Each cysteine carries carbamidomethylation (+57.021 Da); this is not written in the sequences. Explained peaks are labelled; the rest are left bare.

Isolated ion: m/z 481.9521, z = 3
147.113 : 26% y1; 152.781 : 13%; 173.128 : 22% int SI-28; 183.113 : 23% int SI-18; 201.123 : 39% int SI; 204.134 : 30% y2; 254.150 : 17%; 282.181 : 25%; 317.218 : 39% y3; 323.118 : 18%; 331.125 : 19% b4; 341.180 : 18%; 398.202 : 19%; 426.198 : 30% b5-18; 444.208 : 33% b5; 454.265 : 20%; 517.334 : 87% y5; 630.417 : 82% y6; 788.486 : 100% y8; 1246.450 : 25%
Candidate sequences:
* AGDSIVLSAISILGK - 0.99
Formula: C64H114N16O21; Monoisotopic mass: 1442.8344 Da; Mass error: +0.0 ppm; From protein: Titin (Ttn, A2ASS6); Position in protein: 22181-22195; Taxon: Mus musculus; Precursor neutral mass: 1442.834 Da; Residues the ladder does not order: A1-S4, V6-L7, S8-A9, S11-I12

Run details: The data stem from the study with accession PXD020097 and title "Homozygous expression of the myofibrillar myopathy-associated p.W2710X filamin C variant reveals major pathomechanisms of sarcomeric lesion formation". Species of origin: Mus musculus. Experimental condition: material: soleus muscle fiber sarcoplasm, laser-microdissected; extract: tryptic digest. The enzyme used for digestion was trypsin. The instrument was Q Exactive.